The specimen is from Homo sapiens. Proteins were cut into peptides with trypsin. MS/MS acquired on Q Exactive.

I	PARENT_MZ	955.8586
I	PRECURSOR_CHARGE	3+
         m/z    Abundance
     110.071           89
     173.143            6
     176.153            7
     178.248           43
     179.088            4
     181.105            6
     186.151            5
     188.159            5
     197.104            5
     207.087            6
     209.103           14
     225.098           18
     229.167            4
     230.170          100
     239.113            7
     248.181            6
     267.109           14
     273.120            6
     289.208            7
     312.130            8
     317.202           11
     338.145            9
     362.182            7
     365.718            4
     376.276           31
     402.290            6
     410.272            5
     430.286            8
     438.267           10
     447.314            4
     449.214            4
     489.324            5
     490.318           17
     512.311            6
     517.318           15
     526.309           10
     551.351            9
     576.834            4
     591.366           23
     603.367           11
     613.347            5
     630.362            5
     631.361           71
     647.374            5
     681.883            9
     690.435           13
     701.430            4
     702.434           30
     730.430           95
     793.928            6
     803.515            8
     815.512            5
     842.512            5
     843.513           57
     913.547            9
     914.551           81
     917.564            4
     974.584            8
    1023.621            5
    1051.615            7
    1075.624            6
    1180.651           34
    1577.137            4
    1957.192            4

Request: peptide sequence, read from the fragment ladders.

Precursor neutral mass is 2864.554 Da (m/z 955.8586, charge state 3+).

Beginning at water plus a proton (19.018), read the y ions from the C-terminus:
y1 376.276: +357.258 = K(+229.16)
y2 490.318: +114.042 = N
y3 591.366: +101.048 = T
y4 690.435: +99.069 = V
y5 803.515: +113.080 = L/I
y6 917.564: +114.049 = N
y7 974.584: +57.020 = G
y8 1075.624: +101.040 = T
The last y ion falls 1789.94 short of MH+, which corresponds to unidentified residues

The b ladder begins at 1.007 (a proton) and is read from the N-terminus:
b1 317.202: +316.195 = S with the terminal +229.16
b2 430.286: +113.084 = L/I
b3 517.318: +87.032 = S
b4 631.361: +114.043 = N
b5 730.430: +99.069 = V
b6 843.513: +113.083 = L/I
b7 914.551: +71.038 = A
b8 1051.615: +137.064 = H
b9 1180.651: +129.036 = E

b 1180.651 plus y 1075.624 differs from the neutral mass plus two protons by 610.29 = unidentified residues

The steps fix [+229.1629]-SLSNVLAHE[gap 610.29]TGNLVTNK[+229.1629], where a mass stands for residues that they leave open. L is written for L/I.

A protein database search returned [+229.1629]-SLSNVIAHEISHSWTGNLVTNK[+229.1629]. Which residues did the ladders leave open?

- ISHSW: calculated 610.286, observed 610.29
The whole peptide comes to 2864.555 Da, against 2864.554 measured.

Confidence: 99%
Labelled peaks:
tag ion: 230.170
b5+: 730.430
imm(H): 110.071
b7+: 914.551
b4+: 631.361
b6+: 843.513
b9+: 1180.651
y1+: 376.276
a5+: 702.434
y3+: 591.366
internal-SH: 225.098
y2+: 490.318
b3+: 517.318
internal-AH: 209.103
internal-HE: 267.109
y4+: 690.435
b1+: 317.202
a4+: 603.367
b8++: 526.309
internal-AHE: 338.145
b11-H2O++: 681.883
y7+: 974.584
b2+: 430.286
internal-SHS: 312.130
y5+: 803.515
a1+: 289.208
b8+: 1051.615
internal-HE-CO: 239.113
y8+: 1075.624
a2+: 402.290
internal-TGN: 273.120
b13-H2O++: 793.928
internal-SH-H2O: 207.087
internal-SH-CO: 197.104
b4-H2O+: 613.347
b10++: 647.374
a3+: 489.324
a8+: 1023.621
y6+: 917.564